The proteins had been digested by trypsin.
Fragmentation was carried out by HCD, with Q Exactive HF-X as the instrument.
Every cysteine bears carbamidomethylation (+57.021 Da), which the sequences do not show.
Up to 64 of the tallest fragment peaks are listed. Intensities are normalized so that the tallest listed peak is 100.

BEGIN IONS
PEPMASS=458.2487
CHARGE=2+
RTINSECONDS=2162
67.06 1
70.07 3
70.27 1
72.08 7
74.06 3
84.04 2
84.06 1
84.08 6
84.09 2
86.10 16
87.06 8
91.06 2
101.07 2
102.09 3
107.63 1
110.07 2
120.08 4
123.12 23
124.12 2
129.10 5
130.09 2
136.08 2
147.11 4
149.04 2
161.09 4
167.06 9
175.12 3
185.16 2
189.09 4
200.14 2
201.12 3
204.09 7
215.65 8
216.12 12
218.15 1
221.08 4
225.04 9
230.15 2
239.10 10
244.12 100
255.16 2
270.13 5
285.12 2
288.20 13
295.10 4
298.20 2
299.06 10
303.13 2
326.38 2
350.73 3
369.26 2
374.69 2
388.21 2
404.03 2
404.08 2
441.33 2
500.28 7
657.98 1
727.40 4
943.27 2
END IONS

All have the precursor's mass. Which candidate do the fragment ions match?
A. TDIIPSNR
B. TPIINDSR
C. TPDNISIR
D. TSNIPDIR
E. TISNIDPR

Option D, TSNIPDIR. Ion matches (b and y): 1 for A, 1 for B, 2 for C, 6 for D and 2 for E.

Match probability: 0.95
Assignments:
- 70.07: Imm-P
- 74.06: a1+
- 86.10: Imm-L/I
- 87.06: Imm-N
- 161.09: a2+
- 175.12: y1+
- 189.09: b2+
- 285.12: b3-H2O+
- 288.20: y2+
- 303.13: b3+
- 500.28: y4+
- 727.40: y6+